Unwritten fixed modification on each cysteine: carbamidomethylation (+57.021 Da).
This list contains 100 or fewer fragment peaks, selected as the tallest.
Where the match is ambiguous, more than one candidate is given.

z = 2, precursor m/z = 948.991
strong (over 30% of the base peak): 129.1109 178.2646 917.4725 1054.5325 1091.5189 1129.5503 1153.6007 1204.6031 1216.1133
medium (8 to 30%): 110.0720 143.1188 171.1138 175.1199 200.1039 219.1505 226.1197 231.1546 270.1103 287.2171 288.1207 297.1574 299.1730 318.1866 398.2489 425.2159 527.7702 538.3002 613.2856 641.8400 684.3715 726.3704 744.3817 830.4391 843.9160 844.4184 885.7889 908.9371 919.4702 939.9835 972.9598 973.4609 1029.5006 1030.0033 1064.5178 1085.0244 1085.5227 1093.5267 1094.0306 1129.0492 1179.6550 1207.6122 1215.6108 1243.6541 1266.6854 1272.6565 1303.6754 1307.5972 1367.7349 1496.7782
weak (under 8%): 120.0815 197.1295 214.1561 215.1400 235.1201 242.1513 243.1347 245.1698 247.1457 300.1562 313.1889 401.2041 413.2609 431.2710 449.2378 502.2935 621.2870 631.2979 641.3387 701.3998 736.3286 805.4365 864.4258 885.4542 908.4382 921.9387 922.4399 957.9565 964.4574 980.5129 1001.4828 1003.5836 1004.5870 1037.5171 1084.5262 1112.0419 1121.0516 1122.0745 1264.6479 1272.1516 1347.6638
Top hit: ASELETLVHSEVNALER (0.99)
Molecular formula: C80H133N23O30 | Calculated monoisotopic mass: 1895.9589 Da | Explained intensity: 30% | Bond coverage: 10 of 16 | Protein: Hypothetical conserved protein (RHE_CH02340, Q2K7R6) | Organism: Rhizobium etli | Stretches of unproven order: A1-E3, V12-E16
Interpreted peaks: [(110.0720, "imm. H"), (175.1199, "y1"), (270.1103, "b3-H2O"), (288.1207, "b3"), (299.1730, "int. NAL"), (401.2041, "b4"), (527.7702, "y9++"), (613.2856, "b6-H2O"), (631.2979, "b6"), (684.3715, "y12++"), (701.3998, "y6"), (726.3704, "b7-H2O"), (744.3817, "b7"), (805.4365, "y14++"), (830.4391, "y7"), (917.4725, "y8"), (939.9835, "precursor-H2O++"), (980.5129, "b9"), (1054.5325, "y9"), (1153.6007, "y10"), (1266.6854, "y11"), (1367.7349, "y12"), (1496.7782, "y13")]

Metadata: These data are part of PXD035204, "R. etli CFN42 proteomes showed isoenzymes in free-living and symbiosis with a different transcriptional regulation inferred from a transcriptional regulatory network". The sample material stems from Rhizobium etli CFN 42. The digesting enzyme was trypsin. Acquisition details: instrument LTQ, fragmentation HCD.